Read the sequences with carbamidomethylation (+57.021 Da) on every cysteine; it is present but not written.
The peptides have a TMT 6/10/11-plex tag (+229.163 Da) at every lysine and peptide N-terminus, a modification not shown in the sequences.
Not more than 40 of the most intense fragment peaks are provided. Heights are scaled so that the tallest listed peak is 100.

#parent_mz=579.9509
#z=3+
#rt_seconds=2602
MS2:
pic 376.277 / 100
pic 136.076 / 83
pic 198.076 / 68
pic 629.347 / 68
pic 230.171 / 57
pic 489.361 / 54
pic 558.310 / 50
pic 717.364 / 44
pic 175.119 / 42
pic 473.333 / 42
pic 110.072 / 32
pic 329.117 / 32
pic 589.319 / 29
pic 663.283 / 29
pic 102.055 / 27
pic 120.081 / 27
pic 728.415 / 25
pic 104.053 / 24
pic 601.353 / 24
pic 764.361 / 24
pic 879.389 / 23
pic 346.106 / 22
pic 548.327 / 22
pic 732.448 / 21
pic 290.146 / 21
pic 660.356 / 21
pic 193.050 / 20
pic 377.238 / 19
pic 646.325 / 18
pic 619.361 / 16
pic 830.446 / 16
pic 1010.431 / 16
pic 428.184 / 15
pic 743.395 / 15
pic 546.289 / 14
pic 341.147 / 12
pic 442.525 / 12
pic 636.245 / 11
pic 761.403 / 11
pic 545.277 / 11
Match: DGVGAVMDSMELER, 99%
Modifications: only the fixed ones
Formula: C68[13C]4H121N18[15N]O26S2
Calculated monoisotopic mass: 1736.8276 Da
Precursor error: +1.9 ppm
Bonds covered: 7 of 13
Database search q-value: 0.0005
Organism: Homo sapiens
Observed mass: 1736.831 Da
Stretches of unproven order: D1-G4, S9-M10, E11-E13
What each peak is: 175.12: y1, 546.29: y4, 764.36: y6, 879.39: y7, 1010.43: y8, 558.31: b4, 629.35: b5, 728.42: b6, 601.35: a5, 102.06: E immonium, 104.05: M immonium, 230.17: cleaved tag

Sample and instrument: Sampled organism(s): Homo sapiens. Experimental condition: run type: fraction series; material: synovial tissue; mixed groups: rheumatoid arthritis pools and osteoarthritis pools; extract: high pH reversed-phase peptide fraction. Digestion was done with trypsin. Instrument = Q Exactive; fragmentation = HCD.